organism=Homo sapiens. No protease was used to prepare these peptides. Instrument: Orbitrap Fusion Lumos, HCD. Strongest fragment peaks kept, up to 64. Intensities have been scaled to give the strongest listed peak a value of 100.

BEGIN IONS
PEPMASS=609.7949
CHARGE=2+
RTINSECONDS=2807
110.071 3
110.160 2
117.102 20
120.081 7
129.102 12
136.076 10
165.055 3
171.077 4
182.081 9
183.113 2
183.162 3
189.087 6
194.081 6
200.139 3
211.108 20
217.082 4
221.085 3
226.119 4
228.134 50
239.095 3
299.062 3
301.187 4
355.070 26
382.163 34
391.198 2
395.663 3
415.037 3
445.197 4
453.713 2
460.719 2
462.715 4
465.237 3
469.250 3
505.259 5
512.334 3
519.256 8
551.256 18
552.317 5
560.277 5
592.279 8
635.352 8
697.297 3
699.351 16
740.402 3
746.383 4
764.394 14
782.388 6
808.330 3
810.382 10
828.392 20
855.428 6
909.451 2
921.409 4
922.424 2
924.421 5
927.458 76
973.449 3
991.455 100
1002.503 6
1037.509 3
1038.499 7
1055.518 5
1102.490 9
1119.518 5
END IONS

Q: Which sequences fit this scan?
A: VQYEM(ox)RTLY, 99%

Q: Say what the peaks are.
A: 136.076 -> Imm-Y, 182.081 -> y1, 200.139 -> a2, 211.108 -> b2-NH3, 228.134 -> b2, 391.198 -> b3, 453.713 -> b7-H2O²⁺, 462.715 -> b7²⁺, 519.256 -> b8²⁺, 551.256 -> y8-H2O²⁺, 552.317 -> y4, 635.352 -> y5-CH4SO, 699.351 -> y5, 764.394 -> y6-CH4SO, 810.382 -> y6-H2O, 828.392 -> y6, 924.421 -> b7, 927.458 -> y7-CH4SO, 973.449 -> y7-H2O, 991.455 -> y7, 1037.509 -> b8, 1055.518 -> y8-CH4SO, 1102.490 -> y8-NH3, 1119.518 -> y8

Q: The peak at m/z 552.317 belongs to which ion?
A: m/z 552.317 is y4: the last 4 residues (RTLY), charge 1+.

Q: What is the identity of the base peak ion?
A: Identity of m/z 991.455: y7 - the last 7 residues (YEMRTLY), charge 1+.

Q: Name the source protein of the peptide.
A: Small ribosomal subunit protein uS10m (MRPS10, P82664), residues 132 to 140.

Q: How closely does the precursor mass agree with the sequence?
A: The error is +0.2 ppm, given a calculated m/z of 609.7948.